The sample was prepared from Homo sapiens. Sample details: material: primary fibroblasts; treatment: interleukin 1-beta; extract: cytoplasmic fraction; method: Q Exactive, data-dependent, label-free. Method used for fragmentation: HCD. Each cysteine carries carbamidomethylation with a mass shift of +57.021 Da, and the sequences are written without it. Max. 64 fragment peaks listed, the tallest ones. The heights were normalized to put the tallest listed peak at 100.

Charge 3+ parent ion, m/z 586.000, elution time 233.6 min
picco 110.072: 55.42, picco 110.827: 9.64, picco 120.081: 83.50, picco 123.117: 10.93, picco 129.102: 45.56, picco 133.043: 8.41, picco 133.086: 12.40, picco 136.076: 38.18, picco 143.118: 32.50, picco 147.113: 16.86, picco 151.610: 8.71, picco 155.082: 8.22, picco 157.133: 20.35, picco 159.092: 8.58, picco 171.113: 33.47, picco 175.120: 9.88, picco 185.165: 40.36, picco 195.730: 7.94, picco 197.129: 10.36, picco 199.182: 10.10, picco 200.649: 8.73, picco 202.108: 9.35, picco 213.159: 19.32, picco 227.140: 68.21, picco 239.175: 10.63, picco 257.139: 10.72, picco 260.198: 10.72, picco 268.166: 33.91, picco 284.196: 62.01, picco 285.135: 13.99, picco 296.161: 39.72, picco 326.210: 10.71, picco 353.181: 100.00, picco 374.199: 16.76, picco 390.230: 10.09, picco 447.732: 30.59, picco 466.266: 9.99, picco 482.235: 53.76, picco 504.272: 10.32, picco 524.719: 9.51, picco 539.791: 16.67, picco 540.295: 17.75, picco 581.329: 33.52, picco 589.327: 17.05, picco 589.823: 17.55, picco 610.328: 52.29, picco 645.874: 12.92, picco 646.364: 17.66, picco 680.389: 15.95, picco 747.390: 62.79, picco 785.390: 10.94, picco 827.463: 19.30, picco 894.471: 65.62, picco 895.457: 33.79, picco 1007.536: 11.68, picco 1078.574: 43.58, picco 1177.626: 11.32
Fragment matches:
110.072 imm(H)
120.081 imm(F)
136.076 imm(Y)
143.118 int(IG-CO)
155.082 a2
171.113 int(IG)
175.120 y1
185.165 int(LV-CO)
213.159 int(LV)
257.139 int(FH-CO)
268.166 a3
284.196 int(IGL)
285.135 int(FH)
296.161 b3
353.181 b4
374.199 y6++
447.732 y7++
466.266 b5
482.235 y4
504.272 y8++
539.791 y9++
540.295 y9++ iso1
589.327 y10++
610.328 y5
645.874 y11++
747.390 y6
894.471 y7
1007.536 y8
1078.574 y9
1177.626 y10
Candidates:
1. (-17.03)-QAIGLLVAIFHKYSGR (confident, 99%)
Mods: cyclisation to pyroglutamate on the N-terminus | Chemical formula: C83H130N22O20 | Backbone bonds with an ion: 11 of 15 | Taxon: Homo sapiens | Residues whose order the peaks leave open: Q1-I3, Y13-G15